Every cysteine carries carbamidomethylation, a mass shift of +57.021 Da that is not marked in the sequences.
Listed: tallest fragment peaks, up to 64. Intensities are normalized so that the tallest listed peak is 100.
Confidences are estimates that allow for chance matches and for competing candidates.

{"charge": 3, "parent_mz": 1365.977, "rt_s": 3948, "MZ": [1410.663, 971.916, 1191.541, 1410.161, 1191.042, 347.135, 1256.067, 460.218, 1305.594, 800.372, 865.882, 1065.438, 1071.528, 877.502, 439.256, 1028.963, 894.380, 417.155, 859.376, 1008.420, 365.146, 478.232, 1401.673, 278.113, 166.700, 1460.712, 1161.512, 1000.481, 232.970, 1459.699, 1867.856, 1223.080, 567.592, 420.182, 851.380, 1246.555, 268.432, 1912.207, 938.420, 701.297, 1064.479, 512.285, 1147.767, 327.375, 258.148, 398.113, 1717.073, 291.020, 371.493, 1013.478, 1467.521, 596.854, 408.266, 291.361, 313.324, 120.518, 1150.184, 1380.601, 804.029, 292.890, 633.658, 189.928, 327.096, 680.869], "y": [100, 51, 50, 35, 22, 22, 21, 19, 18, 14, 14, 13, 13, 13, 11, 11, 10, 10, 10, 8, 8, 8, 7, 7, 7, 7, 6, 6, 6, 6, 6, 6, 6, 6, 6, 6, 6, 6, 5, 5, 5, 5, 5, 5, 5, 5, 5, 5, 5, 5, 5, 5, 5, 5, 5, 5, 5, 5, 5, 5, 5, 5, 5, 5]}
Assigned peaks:
y8 1064.479
y14^2 865.882
y16^2 +PD 971.916
y20^2 1191.042
y24^2 1410.161
y25^2 +V 1459.699
b2 +(+43.01)-YA 278.113
b3 +S 365.146
b4 +I 478.232
b7 +CQQ 894.380
b8 +N 1008.420
b9 +G 1065.438
y2-H2O 258.148
y21-H2O^2 1246.555
b3-H2O 347.135
b4-H2O 460.218
b10-NH3 1161.512
internal CQQ 417.155
internal PIVE 439.256
y20^2 M+1 1191.541
y24^2 M+1 1410.663
Suggested sequence: (+43.01)-YASICQQNGLVPIVEPEVIPDGDHDLEHCQYVTEK
How sure: probable, 90%
Next best: none close
PTMs: carbamylation on the N-terminus; Elemental formula: C177H271N47O61S2; Monoisotopic mass: 4094.8990 Da; Backbone bonds with an ion: 12 of 34; Measured neutral mass: 4094.909 Da

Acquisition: Sample organism: Homo sapiens. Sample conditions: clinical group: histologically normal; time: adult; material: kidney; extract: basic reversed-phase peptide fractionation; method: basic reversed-phase fractionation, LTQ Orbitrap Velos; fraction: 09. Proteins were proteolysed with trypsin. Fragmentation was carried out by HCD.